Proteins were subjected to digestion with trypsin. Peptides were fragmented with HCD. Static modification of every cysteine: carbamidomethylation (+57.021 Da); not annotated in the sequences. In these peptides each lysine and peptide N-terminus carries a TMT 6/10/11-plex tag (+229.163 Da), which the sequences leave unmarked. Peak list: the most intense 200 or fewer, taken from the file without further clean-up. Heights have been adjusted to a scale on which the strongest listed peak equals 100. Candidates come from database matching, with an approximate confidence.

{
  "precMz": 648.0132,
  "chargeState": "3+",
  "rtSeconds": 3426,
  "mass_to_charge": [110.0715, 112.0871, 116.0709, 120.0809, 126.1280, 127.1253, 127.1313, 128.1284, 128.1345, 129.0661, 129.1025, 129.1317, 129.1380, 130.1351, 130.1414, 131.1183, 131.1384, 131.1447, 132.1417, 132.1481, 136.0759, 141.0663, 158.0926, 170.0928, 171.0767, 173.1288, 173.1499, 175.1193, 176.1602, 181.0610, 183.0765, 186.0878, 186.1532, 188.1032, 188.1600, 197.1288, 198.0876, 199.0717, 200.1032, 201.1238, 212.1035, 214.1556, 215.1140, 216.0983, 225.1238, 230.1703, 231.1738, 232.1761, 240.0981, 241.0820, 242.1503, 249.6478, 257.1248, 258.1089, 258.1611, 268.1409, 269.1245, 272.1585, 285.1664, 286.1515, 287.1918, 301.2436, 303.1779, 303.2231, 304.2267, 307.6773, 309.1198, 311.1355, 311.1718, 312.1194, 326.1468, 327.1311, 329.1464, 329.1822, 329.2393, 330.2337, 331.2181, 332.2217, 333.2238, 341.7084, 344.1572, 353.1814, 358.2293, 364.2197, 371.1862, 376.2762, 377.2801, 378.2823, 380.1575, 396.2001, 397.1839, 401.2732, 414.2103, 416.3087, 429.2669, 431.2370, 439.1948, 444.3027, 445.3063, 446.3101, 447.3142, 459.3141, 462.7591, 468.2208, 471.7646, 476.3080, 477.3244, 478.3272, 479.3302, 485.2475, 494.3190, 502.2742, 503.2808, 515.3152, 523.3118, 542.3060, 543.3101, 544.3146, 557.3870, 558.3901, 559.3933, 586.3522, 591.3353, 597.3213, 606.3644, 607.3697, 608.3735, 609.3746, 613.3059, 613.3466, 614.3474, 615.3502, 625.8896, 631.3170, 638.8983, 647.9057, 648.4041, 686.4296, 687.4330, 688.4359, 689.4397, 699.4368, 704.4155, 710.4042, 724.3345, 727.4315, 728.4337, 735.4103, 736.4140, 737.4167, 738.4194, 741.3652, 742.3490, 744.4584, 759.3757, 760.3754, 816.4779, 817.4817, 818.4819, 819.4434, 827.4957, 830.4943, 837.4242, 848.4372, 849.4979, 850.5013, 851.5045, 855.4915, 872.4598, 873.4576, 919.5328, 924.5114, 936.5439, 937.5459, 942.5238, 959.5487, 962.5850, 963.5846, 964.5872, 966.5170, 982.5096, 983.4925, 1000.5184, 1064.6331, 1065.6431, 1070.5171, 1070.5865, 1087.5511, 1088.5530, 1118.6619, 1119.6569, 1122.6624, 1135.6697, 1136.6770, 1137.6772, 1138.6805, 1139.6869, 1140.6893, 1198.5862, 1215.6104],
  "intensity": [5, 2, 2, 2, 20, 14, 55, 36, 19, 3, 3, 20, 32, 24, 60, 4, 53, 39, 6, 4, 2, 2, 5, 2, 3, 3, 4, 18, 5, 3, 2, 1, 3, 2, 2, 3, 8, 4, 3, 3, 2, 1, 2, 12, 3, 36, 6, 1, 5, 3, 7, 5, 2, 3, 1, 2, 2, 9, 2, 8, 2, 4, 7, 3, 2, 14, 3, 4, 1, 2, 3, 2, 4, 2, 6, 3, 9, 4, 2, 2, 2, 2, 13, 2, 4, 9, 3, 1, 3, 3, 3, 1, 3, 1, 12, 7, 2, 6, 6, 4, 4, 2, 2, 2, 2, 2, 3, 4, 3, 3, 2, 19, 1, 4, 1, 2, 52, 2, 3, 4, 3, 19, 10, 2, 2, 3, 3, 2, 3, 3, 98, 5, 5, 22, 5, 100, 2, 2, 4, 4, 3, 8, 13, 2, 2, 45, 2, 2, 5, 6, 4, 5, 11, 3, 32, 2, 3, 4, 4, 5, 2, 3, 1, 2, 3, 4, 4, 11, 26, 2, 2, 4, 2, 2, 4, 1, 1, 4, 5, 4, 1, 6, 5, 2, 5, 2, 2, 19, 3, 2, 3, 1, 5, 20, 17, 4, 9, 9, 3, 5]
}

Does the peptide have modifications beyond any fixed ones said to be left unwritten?
No.

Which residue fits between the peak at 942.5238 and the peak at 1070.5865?
It works out to 128.0627, which fits glutamine (Q) (residue mass 128.0586).

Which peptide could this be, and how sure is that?
QANALQSQLQEAQQR
Confidence: 0.99
Next best: nothing close

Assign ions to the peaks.
112.0871 -> imm(R-NH3), 126.1280 -> reporter, 127.1253 -> reporter, 127.1313 -> reporter, 128.1284 -> reporter, 128.1345 -> reporter, 129.1317 -> reporter, 129.1380 -> reporter, 130.1351 -> reporter, 130.1414 -> reporter, 131.1384 -> reporter, 131.1447 -> reporter, 132.1417 -> reporter 13C, 132.1481 -> reporter 13C, 158.0926 -> y1-NH3, 175.1193 -> y1, 186.0878 -> internal AN, 188.1032 -> internal QS-CO, 198.0876 -> internal QS-H2O, 200.1032 -> internal AQ, 214.1556 -> internal LQ-CO, 216.0983 -> internal QS, 230.1703 -> tag ion, 231.1738 -> tag ion 13C, 232.1761 -> tag ion 13C2, 240.0981 -> internal QE-H2O, 242.1503 -> internal LQ, 257.1248 -> internal QQ, 258.1089 -> internal QE, 285.1664 -> y2-H2O, 286.1515 -> y2-NH3, 303.1779 -> y2, 311.1355 -> internal QEA-H2O, 311.1718 -> internal LQS-H2O, 326.1468 -> internal QSQ-H2O, 329.1464 -> internal QEA, 329.1822 -> internal LQS, 330.2337 -> a1, 344.1572 -> internal QSQ, 358.2293 -> b1, 371.1862 -> y6-H2O 2+, 401.2732 -> a2, 414.2103 -> y3-NH3, 429.2669 -> b2, 431.2370 -> y3, 485.2475 -> y4-NH3, 502.2742 -> y4, 503.2808 -> y4 13C, 515.3152 -> a3, 543.3101 -> b3, 544.3146 -> b3 13C, 586.3522 -> a4, 597.3213 -> b4-NH3, 613.3059 -> y5-H2O, 614.3474 -> b4, 615.3502 -> b4 13C, 631.3170 -> y5, 699.4368 -> a5, 710.4042 -> b5-NH3, 727.4315 -> b5, 728.4337 -> b5 13C, 741.3652 -> y6-H2O, 742.3490 -> y6-NH3, 759.3757 -> y6, 760.3754 -> y6 13C, 827.4957 -> a6, 855.4915 -> b6, 872.4598 -> y7, 873.4576 -> y7 13C, 924.5114 -> b7-H2O, 942.5238 -> b7, 982.5096 -> y8-H2O, 983.4925 -> y8-NH3, 1000.5184 -> y8, 1070.5171 -> y9-NH3, 1070.5865 -> b8, 1087.5511 -> y9, 1088.5530 -> y9 13C, 1198.5862 -> y10-NH3, 1215.6104 -> y10

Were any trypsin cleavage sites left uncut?
Missed sites: 0.

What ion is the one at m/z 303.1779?
The signal at m/z 303.1779 is annotated y2: the last 2 residues (QR), charge 1+.

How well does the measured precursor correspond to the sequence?
Against the calculated m/z of 648.0150, the error is -2.7 ppm.

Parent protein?
Aluminum tubes, isoform G (alt, Q960Y8), residues 612 to 626.